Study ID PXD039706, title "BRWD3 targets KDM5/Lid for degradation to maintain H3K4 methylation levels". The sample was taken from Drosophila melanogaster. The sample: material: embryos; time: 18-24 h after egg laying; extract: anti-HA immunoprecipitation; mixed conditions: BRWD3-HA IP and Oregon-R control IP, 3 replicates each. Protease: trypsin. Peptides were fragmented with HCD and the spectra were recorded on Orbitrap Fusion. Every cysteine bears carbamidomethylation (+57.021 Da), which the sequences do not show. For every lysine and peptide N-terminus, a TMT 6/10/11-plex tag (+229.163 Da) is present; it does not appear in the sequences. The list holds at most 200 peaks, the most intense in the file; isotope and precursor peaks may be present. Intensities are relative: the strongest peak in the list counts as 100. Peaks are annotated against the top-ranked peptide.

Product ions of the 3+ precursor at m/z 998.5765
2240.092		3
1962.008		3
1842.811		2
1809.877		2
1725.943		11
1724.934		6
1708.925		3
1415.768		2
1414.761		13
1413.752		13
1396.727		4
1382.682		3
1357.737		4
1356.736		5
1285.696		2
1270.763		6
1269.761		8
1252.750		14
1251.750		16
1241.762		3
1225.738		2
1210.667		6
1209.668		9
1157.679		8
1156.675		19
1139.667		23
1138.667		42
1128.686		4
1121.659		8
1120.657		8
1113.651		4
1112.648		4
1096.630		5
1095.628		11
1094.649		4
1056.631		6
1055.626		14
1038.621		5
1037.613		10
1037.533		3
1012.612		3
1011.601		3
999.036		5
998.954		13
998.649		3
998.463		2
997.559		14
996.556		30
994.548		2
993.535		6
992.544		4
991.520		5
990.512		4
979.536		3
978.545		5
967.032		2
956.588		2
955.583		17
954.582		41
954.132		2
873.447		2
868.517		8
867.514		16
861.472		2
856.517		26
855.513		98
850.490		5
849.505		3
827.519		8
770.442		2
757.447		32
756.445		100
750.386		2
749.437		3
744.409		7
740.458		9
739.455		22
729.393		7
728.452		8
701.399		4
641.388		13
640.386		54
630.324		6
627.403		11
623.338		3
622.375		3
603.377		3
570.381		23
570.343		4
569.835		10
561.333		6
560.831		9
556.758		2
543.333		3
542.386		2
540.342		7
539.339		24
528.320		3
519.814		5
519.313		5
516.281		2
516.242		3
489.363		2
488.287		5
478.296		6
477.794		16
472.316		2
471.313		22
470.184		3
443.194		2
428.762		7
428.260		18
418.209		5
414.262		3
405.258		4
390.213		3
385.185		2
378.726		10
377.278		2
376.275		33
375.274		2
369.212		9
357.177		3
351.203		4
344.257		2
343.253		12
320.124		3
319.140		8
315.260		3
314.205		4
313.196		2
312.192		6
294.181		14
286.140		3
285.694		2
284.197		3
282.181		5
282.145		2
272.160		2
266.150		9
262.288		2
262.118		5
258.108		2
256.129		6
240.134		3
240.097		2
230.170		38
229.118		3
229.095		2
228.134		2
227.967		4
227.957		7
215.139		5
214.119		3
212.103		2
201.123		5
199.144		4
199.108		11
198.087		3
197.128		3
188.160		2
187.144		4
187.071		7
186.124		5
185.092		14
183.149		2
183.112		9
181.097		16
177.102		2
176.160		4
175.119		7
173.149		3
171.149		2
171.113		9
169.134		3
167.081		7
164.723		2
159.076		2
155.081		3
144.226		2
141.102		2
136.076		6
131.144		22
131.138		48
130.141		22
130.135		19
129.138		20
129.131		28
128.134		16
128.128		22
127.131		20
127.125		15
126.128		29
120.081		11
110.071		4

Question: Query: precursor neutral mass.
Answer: 2992.708 Da, i.e. (m/z − 1.00728) × 3.

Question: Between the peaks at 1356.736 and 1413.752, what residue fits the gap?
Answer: Spacing 57.016 -> glycine (G), residue mass 57.021.

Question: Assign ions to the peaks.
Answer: y1 at 376.275, y2 at 539.339, y3 at 640.386, y4 at 739.455, y5 at 867.514, y6 at 996.556, y7 at 1095.628, y8 at 1209.668, y9 at 1356.736, y10 at 1413.752, y13 at 1724.934, b1 at 343.253, b2 at 471.313, b3 at 570.381, b4 at 627.403, b5 at 756.445, b6 at 855.513, b7 at 954.582, b8 at 1055.626, b9 at 1156.675, b10 at 1269.761, y3-H2O at 622.375, y5-H2O at 849.505, y5-NH3 at 850.490, y6-H2O at 978.545, y10-NH3 at 1396.727, b8-H2O at 1037.613, b9-H2O at 1138.667, b10-H2O at 1251.750, a1 at 315.260, a3 at 542.386, a5 at 728.452, a6 at 827.519, a9 at 1128.686, a10 at 1241.762, internal GE-CO at 159.076, internal IG at 171.113, internal VV-CO at 171.149, internal PT-H2O at 181.097, internal VT-H2O at 183.112, internal NV-CO at 186.124, internal GE at 187.071, internal TI-CO at 187.144, internal TI-H2O at 197.128, internal PT at 199.108, internal VV at 199.144, internal VT at 201.123, internal NV at 214.119, internal TI at 215.139, internal QV at 228.134, internal EV at 229.118, internal EQ-H2O at 240.097, internal EQ at 258.108, internal FN at 262.118, internal TIG at 272.160, internal VGE at 286.140, internal TIP-H2O at 294.181, internal TIP at 312.192, internal GFN at 319.140, internal VEQ at 357.177, internal PTIG at 369.212, internal GFNV at 418.209, internal PTIGF at 516.281, internal PTIGFN at 630.324, imm(F) at 120.081, imm(Y) at 136.076, intact tag at 230.170, reporter at 126.128, reporter at 127.125, reporter at 127.131, reporter at 128.128, reporter at 128.134, reporter at 129.131, reporter at 129.138, reporter at 130.135, reporter at 130.141, reporter at 131.138, reporter at 131.144, internal TIP 13C at 313.196, b1 13C at 344.257, y1 13C at 377.278, b2 13C at 472.316, y2 13C at 540.342, y3 13C at 641.388, y4 13C at 740.458, b5 13C at 757.447, b6 13C at 856.517, y5 13C at 868.517, b7 13C at 955.583, b7 13C2 at 956.588, y6 13C at 997.559, b8-H2O 13C at 1038.621, b8 13C at 1056.631, y7 13C at 1096.630, b9-H2O 13C at 1139.667, b9 13C at 1157.679, y8 13C at 1210.667, b10-H2O 13C at 1252.750, b10 13C at 1270.763, y9 13C at 1357.737, y10 13C at 1414.761, y10 13C2 at 1415.768, y13 13C at 1725.943

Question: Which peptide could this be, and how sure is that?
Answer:
1) LQVGEVVTTIPTIGFNVEQVTYK (90%)